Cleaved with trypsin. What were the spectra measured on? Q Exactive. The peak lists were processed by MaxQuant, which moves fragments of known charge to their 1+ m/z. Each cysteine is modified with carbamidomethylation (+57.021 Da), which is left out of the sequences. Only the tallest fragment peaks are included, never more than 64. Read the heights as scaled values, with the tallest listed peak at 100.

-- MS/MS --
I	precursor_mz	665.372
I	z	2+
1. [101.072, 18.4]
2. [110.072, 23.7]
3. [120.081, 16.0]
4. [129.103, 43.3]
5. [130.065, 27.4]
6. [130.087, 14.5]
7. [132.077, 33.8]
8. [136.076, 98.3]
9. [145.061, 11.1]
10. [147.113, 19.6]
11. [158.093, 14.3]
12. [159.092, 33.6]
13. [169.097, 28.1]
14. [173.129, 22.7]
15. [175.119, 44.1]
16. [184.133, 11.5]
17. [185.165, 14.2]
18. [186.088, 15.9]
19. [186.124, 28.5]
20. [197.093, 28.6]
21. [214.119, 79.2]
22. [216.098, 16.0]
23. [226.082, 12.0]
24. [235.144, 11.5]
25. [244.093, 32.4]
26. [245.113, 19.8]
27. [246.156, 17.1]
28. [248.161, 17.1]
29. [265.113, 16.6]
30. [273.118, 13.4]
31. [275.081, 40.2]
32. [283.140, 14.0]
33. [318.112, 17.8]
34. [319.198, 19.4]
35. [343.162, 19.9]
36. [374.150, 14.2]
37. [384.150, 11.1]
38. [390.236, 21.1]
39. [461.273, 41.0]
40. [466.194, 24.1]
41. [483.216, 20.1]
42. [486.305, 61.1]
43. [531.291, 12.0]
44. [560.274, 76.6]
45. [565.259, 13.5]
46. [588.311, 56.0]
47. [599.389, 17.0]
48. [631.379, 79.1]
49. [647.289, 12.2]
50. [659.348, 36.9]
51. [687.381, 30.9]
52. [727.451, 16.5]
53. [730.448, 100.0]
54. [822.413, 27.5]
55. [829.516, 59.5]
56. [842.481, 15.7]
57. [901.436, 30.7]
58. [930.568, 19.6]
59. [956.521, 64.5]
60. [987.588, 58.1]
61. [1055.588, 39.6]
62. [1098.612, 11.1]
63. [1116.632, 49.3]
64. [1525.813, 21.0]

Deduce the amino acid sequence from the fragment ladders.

With m/z 665.372 and charge 2+, the precursor has a neutral mass of 1328.729 Da.

Series: y; read from: C-terminus; start: water plus a proton (19.018):
y1 147.113: +128.095 = K
y2 248.161: +101.048 = T
y3 319.198: +71.037 = A
y4 390.236: +71.038 = A
y5 461.273: +71.037 = A
y7 631.379: +170.106 = a gap that fits A + V, or G + L/I (order open)
y8 730.448: +99.069 = V
y9 829.516: +99.068 = V
y10 930.568: +101.052 = T
y11 987.588: +57.020 = G
y12 1116.632: +129.044 = E
The last y ion falls 213.10 short of MH+, which corresponds to a gap that fits G + R, or N + V (order open)

b series from the N-terminal end, starting value H+ (1.007):
b2 214.119: +213.112 = a gap that fits G + R, or N + V (order open)
b3 343.162: +129.043 = E

That gives [213.112 Da]EGTVV[170.106 Da]AAATK; these steps do not settle the rest.

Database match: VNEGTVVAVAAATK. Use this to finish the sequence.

VN weighs 213.111, for the gap of 213.112.
AV weighs 170.106, for the gap of 170.106.
The whole peptide comes to 1328.730 Da, against 1328.729 measured.

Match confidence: 99%
Interpreted peaks: 129.10 = y1-H2O, 130.09 = y1-NH3, 147.11 = y1, 186.12 = a2, 197.09 = b2-NH3, 214.12 = b2, 248.16 = y2, 319.20 = y3, 343.16 = b3, 390.24 = y4, 461.27 = y5, 483.22 = b5-H2O, 631.38 = y7, 730.45 = y8, 829.52 = y9, 930.57 = y10, 987.59 = y11, 1098.61 = y12-H2O, 1116.63 = y12